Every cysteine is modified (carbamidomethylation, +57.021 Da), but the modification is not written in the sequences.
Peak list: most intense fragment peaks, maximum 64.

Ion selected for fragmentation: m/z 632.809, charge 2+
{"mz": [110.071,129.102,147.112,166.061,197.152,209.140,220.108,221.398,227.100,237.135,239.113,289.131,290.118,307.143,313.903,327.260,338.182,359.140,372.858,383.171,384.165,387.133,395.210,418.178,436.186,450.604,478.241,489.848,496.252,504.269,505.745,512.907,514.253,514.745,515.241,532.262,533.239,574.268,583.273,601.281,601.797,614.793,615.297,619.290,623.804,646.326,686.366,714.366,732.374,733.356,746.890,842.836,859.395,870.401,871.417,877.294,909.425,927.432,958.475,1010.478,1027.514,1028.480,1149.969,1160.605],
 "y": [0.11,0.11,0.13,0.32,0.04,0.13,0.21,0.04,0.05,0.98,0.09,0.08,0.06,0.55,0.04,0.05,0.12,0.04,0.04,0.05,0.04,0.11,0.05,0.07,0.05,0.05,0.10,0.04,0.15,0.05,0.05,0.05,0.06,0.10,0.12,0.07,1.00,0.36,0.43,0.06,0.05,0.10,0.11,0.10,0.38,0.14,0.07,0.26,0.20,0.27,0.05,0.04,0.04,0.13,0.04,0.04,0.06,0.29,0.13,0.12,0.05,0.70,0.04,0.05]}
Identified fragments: 147.112 -> y1 +K | 307.143 -> y2 +C | 436.186 -> y3 +E | 533.239 -> y4 +P | 646.326 -> y5 +L | 733.356 -> y6 +S | 927.432 -> y8 +GH | 1028.480 -> y9 +T | 514.745 -> y9²⁺ | 583.273 -> y10²⁺ +H | 237.135 -> b2 +VH | 338.182 -> b3 +T | 532.262 -> b5 +GH | 619.290 -> b6 +S | 732.374 -> b7 +L | 958.475 -> b9 +PE | 129.102 -> y1-H2O | 289.131 -> y2-H2O | 290.118 -> y2-NH3 | 418.178 -> y3-H2O | 909.425 -> y8-H2O | 1010.478 -> y9-H2O | 505.745 -> y9-H2O²⁺ | 574.268 -> y10-H2O²⁺ | 514.253 -> b5-H2O | 601.281 -> b6-H2O | 714.366 -> b7-H2O | 209.140 -> a2 | 504.269 -> a5 | 623.804 -> parent-H2O²⁺ | 239.113 -> internal-HT | 387.133 -> internal-PEC | 110.071 -> Imm-H
Leading candidate: VHTGHSLPECK (confidence 99%)
Chemical formula: C53H85N17O17S

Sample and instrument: Sample details: run type: standard. Peptides were fragmented with HCD. Sample: chemically synthesised peptides.